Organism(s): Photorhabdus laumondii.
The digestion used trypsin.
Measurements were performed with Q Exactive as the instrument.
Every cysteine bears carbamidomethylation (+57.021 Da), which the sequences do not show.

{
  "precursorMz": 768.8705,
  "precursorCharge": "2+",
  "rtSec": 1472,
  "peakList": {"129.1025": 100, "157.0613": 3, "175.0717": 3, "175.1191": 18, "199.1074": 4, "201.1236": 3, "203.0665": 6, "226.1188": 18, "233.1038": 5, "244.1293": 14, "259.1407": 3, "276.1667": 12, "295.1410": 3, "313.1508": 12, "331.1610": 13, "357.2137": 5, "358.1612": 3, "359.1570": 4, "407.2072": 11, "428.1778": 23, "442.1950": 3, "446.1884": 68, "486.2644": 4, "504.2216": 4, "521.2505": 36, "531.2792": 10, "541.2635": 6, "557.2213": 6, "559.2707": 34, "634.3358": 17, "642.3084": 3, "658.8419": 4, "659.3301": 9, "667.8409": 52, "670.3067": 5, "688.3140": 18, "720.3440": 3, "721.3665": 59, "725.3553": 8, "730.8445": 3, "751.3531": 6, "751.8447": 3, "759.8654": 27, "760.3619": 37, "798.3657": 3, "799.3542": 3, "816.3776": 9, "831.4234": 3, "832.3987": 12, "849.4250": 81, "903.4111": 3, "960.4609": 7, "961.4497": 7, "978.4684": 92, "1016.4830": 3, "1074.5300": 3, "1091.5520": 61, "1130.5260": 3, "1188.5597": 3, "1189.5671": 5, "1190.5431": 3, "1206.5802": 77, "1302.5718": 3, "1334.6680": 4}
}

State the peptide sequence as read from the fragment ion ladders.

Precursor record: m/z 768.8705 | charge 2+ | neutral mass 1535.726 Da.

y series (read from the C-terminus; start 19.018, water plus a proton):
y1 175.1191: +156.1013 = R
y2 276.1667: +101.0476 = T
y3 407.2072: +131.0405 = M
y4 521.2505: +114.0433 = N
y5 634.3358: +113.0853 = L/I
y6 721.3665: +87.0307 = S
y7 849.4250: +128.0585 = Q
y8 978.4684: +129.0434 = E
y9 1091.5520: +113.0836 = L/I
y10 1206.5802: +115.0282 = D
y11 1334.6680: +128.0878 = K
Delta mass, final y ion to intact peptide (MH+): 202.07 = maybe A + M, or D + S; order not shown

b fragments, read from the N-terminus, starting with one proton (1.007):
b2 203.0665: +202.0592 = maybe A + M, or D + S; order not shown
b3 331.1610: +128.0945 = K
b4 446.1884: +115.0274 = D
b5 559.2707: +113.0823 = L/I
b6 688.3140: +129.0433 = E
b7 816.3776: +128.0636 = Q
b8 903.4111: +87.0335 = S
b9 1016.4830: +113.0719 = L/I
b10 1130.5260: +114.0430 = N
Difference between MH+ less water and the last b ion: 388.20 = residues not identified by this step

Combined: [gap 202.0592]KDLEQSLNMTR. These steps give only the mass of each gap. Each L may be isoleucine.

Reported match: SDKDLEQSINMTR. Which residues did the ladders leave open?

202.0592 Da is SD, whose residues add up to 202.059.
Its calculated mass is 1535.725 Da, and the precursor gives 1535.726.

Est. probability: 0.99
Peaks accounted for: a2 at 175.0717 | y1 at 175.1191 | internal SI at 201.1236 | b2 at 203.0665 | internal DK at 244.1293 | y2-NH3 at 259.1407 | y2 at 276.1667 | b3-H2O at 313.1508 | b3 at 331.1610 | internal KDL at 357.2137 | internal DLE at 358.1612 | internal DKD at 359.1570 | y3 at 407.2072 | b4-H2O at 428.1778 | b4 at 446.1884 | y4-NH3 at 504.2216 | y4 at 521.2505 | a5 at 531.2792 | b5-H2O at 541.2635 | b5 at 559.2707 | y5 at 634.3358 | y11-H2O^2 at 658.8419 | y11-NH3^2 at 659.3301 | y11^2 at 667.8409 | b6-H2O at 670.3067 | b6 at 688.3140 | y6 at 721.3665 | y12^2 at 725.3553 | precursor-H2O^2 at 759.8654 | precursor-NH3^2 at 760.3619 | b7-H2O at 798.3657 | b7-NH3 at 799.3542 | b7 at 816.3776 | y7-NH3 at 832.3987 | y7 at 849.4250 | b8 at 903.4111 | y8-H2O at 960.4609 | y8-NH3 at 961.4497 | y8 at 978.4684 | b9 at 1016.4830 | y9-NH3 at 1074.5300 | y9 at 1091.5520 | b10 at 1130.5260 | y10-H2O at 1188.5597 | y10 at 1206.5802 | y11 at 1334.6680